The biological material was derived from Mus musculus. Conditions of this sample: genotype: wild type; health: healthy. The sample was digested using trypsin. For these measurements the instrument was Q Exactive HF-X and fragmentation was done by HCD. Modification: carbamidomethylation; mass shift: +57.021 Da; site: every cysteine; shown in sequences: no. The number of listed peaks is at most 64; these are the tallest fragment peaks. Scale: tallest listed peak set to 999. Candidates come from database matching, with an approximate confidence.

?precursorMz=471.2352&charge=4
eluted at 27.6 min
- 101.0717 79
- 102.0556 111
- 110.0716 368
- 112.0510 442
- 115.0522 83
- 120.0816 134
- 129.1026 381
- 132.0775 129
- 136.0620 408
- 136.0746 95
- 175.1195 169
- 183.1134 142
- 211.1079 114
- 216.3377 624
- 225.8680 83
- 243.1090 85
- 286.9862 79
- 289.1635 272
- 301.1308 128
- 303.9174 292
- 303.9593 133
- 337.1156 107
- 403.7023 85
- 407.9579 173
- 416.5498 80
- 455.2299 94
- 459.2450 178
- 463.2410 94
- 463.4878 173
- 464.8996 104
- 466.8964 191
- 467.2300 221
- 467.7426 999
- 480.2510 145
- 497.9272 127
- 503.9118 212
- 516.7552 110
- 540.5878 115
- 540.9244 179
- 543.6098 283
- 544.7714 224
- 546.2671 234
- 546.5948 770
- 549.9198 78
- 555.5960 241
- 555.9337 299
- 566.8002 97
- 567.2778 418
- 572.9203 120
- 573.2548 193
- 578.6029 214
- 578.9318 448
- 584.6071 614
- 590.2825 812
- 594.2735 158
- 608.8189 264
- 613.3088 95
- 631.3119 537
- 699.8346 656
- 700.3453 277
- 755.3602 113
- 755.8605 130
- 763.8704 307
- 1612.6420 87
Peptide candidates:
  LNQQHQTDRTELENR (near certain, 99%)
PTMs: none
Chemical formula: C75H124N28O29
Share of listed intensity explained: 31%
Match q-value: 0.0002
Species: Mus musculus
Interpreted peaks:
* 101.07 = Q immonium
* 102.06 = E immonium
* 110.07 = H immonium
* 175.12 = y1
* 211.11 = b2-NH3
* 289.16 = y2
* 459.25 = y7++
* 466.90 = y11+++
* 467.23 = b4-NH3
* 516.76 = y8++
* 567.28 = y9++
* 590.28 = y14+++
* 631.31 = y10++
* 699.83 = y11++
* 755.36 = y12-NH3++
* 755.86 = y12-NH3++ 13C
* 763.87 = y12++